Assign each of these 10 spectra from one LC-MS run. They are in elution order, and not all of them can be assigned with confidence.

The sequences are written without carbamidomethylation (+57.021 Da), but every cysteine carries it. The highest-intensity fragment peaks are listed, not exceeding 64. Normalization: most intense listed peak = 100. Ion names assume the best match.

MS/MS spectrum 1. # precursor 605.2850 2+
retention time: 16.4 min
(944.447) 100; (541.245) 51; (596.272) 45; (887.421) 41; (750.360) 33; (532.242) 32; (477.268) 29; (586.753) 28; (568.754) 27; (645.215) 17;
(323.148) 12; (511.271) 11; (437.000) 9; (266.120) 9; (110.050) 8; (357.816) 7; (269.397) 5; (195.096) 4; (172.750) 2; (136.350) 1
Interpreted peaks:
266.120 b3
323.148 b4
477.268 y4
532.242 b11^2+
541.245 y10^2+
596.272 p-H2O^2+
750.360 y7
887.421 y8
944.447 y9
ID: AGHGHSADSSRK, probability 0.90

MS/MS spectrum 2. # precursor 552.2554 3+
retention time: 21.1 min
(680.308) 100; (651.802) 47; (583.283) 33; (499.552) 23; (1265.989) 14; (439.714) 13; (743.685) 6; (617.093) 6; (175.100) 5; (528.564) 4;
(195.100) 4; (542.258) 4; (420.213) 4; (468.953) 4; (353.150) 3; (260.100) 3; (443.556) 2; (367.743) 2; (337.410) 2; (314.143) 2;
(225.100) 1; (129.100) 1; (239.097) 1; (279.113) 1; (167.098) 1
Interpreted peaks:
167.098 y3^2+
353.150 b4
420.213 y4
439.714 y8^2+
583.283 y11^2+
651.802 y12^2+
680.308 y13^2+
ID: ASHGHSAESSRQSGTR, probability 0.90

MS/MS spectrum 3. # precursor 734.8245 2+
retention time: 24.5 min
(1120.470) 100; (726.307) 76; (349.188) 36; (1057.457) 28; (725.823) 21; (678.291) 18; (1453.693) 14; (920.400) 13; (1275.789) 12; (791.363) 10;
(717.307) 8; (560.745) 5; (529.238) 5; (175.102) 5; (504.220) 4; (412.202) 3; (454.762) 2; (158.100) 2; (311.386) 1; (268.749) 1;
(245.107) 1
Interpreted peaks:
349.188 y3
412.202 b4
529.238 y9^2+
560.745 b10^2+
678.291 b6
725.823 p-H2O^2+
726.307 p-NH3^2+
791.363 y7
920.400 y8
1057.457 y9
1120.470 b10
ID: (pyro)-QGSRHEQAQDSSR, probability 0.90

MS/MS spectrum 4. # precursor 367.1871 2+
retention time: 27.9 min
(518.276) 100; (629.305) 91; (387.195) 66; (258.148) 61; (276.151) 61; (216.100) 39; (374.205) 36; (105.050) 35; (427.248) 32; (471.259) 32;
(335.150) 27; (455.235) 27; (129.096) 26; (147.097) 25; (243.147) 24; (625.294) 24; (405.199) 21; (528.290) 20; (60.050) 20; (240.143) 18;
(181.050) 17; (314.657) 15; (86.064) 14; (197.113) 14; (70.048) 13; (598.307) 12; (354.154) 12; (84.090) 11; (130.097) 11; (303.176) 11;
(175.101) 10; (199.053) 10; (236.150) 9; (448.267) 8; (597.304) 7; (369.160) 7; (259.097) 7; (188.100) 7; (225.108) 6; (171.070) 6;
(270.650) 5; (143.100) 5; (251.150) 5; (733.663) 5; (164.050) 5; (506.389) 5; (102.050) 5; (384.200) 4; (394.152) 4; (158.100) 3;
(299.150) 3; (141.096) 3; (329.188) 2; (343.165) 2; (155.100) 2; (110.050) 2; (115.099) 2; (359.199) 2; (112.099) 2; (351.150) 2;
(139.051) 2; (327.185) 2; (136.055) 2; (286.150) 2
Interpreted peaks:
188.100 a3
216.100 b3
258.148 y2-H2O
276.151 y2
329.188 b4
387.195 y3-H2O
405.199 y3
518.276 y4
ID: GSALEEK, probability 0.55

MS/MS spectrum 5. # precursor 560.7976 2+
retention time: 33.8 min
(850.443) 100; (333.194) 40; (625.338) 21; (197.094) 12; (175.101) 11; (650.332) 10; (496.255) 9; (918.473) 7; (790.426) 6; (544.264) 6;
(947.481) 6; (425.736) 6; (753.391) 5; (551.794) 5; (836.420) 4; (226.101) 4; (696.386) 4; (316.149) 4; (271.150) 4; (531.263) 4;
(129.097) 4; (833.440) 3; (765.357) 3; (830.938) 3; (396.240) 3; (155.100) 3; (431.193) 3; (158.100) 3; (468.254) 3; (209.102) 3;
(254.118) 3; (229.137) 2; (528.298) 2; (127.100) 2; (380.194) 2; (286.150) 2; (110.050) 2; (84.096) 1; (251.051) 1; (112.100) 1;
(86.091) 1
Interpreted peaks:
271.150 b2
286.150 int RE
425.736 y7^2+
496.255 y4
528.298 b4
551.794 p-H2O^2+
625.338 b5
833.440 y7-NH3
850.443 y7
ID: NREKPHSPR, probability 0.50

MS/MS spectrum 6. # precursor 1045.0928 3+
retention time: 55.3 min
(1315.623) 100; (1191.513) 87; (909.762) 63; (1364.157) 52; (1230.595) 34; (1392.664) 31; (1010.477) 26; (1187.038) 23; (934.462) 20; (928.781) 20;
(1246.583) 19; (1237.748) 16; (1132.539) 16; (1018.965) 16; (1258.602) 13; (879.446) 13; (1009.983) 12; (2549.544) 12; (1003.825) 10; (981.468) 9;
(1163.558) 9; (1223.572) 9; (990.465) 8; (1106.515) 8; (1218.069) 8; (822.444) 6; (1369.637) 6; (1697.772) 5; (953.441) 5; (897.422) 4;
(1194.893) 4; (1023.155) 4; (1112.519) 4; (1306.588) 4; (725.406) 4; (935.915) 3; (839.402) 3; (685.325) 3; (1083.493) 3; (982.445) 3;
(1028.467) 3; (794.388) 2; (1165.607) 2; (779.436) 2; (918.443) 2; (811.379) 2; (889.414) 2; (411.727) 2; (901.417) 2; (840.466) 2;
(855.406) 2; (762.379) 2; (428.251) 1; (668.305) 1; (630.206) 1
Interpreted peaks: no assignments
ID: no reliable match

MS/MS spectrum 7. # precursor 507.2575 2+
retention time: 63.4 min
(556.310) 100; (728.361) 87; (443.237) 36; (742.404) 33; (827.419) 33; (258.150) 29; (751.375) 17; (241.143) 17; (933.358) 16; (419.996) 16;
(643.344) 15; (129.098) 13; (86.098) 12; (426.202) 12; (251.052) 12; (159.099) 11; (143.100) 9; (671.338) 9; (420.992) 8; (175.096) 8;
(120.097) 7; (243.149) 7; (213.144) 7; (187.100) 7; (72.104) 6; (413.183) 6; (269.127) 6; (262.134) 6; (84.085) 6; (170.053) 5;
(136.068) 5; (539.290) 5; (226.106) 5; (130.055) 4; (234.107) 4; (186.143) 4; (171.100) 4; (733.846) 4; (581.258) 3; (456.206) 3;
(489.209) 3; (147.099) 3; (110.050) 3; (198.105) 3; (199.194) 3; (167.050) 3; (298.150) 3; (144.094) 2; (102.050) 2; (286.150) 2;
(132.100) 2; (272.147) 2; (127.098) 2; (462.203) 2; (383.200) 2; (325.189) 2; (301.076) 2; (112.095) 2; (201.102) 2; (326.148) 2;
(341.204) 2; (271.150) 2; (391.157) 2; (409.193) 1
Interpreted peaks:
86.098 Imm-L/I
286.150 b2
426.202 y4-NH3
443.237 y4
539.290 y5-NH3
556.310 y5
671.338 y6
728.361 y7
827.419 y8
ID: WVGDLPNGR, probability 0.99

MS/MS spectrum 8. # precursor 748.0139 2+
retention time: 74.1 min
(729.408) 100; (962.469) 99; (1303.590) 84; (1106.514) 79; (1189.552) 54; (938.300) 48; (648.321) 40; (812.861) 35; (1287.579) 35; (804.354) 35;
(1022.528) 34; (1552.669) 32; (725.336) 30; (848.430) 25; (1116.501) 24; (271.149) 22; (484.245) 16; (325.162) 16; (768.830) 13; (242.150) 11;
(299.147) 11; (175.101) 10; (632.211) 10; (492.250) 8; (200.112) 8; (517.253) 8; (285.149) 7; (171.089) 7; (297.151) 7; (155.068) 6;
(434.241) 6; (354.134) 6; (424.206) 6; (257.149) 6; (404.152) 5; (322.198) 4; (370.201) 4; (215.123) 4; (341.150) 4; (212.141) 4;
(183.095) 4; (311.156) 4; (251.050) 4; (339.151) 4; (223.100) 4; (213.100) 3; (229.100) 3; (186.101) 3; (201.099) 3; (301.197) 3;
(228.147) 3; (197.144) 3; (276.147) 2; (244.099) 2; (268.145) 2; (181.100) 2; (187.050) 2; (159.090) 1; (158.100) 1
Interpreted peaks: no assignments
ID: no confident match

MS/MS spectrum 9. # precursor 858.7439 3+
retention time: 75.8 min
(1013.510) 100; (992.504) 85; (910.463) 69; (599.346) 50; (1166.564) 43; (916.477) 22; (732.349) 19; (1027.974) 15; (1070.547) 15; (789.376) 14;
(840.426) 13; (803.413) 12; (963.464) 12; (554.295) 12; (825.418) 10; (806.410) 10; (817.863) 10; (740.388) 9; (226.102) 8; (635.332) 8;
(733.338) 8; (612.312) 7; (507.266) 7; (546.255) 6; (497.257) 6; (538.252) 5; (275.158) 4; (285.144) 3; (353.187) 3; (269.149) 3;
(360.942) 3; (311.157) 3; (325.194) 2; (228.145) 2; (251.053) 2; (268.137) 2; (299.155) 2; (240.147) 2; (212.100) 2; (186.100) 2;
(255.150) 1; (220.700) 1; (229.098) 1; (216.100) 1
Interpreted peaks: no assignments
ID: unknown

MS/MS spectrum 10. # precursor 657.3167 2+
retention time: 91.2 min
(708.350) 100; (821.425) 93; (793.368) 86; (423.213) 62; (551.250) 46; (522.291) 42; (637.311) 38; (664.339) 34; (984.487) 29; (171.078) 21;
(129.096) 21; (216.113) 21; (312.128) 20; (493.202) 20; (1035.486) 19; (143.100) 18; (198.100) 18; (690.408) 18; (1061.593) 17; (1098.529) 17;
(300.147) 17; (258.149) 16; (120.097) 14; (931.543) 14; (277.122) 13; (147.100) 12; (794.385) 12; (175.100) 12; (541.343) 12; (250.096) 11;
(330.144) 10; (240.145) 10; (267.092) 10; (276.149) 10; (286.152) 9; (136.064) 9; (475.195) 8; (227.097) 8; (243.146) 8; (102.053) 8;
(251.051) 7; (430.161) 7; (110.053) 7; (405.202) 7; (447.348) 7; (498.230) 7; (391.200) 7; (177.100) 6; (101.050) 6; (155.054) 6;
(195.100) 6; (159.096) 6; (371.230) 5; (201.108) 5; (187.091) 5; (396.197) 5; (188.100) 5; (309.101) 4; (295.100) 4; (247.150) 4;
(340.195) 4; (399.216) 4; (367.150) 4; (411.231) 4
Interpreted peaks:
188.100 a2
312.128 b3-H2O
493.202 b4
821.425 y6
984.487 y7
1098.529 y8
ID: SQNYFTNRQR, probability 0.85
Probable second peptide in the scan: HGVQELEIELQSQLSKK [z=3] - b5 551.250, y6 690.408, b7 793.368, y8 931.543

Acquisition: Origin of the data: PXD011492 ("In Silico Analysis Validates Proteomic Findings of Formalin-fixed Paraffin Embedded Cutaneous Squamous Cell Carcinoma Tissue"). Species of origin: Homo sapiens. The study profiles the proteome of cutaneous squamous cell carcinoma against normal skin using formalin-fixed paraffin-embedded, laser-capture microdissected tissue. Tumor and matched normal skin from the same patients were analysed by label-free LC-MS/MS, and the altered proteins were checked against public protein and gene expression databases. Sample details: material: skin tissue, formalin-fixed paraffin-embedded, laser-capture microdissected; clinical group: normal skin. Protein digestion was performed with trypsin. The experiment used LTQ Orbitrap as its mass spectrometer.